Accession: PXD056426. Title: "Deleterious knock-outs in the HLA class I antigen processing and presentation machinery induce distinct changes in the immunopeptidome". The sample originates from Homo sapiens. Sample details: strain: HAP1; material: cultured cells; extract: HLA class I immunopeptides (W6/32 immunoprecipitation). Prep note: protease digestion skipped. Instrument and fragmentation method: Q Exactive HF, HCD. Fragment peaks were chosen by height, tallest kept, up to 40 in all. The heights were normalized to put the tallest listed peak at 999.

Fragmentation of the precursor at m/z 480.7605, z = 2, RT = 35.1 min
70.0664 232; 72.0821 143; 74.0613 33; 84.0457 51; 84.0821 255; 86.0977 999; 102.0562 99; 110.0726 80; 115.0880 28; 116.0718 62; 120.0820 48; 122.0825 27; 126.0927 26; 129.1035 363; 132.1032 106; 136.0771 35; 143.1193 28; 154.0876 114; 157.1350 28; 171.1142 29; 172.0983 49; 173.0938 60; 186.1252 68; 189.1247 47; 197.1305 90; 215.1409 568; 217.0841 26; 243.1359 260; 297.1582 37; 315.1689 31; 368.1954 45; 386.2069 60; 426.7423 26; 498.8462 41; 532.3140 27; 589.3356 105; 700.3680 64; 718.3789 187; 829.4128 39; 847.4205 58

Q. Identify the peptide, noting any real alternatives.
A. LEEGKAGSGL (prob. 0.99)

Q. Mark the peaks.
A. immonium L/I at 86.0977, a(2)+ at 215.1409, b(2)+ at 243.1359, immonium K-NH3 at 84.0821, y(8)+ at 718.3789, y(1)+ at 132.1032, y(7)+ at 589.3356, immonium E at 102.0562, int GK at 186.1252, y(8)-H2O+ at 700.3680, y(5)-H2O+ at 386.2069, y(9)+ at 847.4205, immonium E-H2O at 84.0457, y(2)+ at 189.1247, b(9)+ at 829.4128, y(4)-H2O+ at 315.1689, y(2)-H2O+ at 171.1142, y(6)+ at 532.3140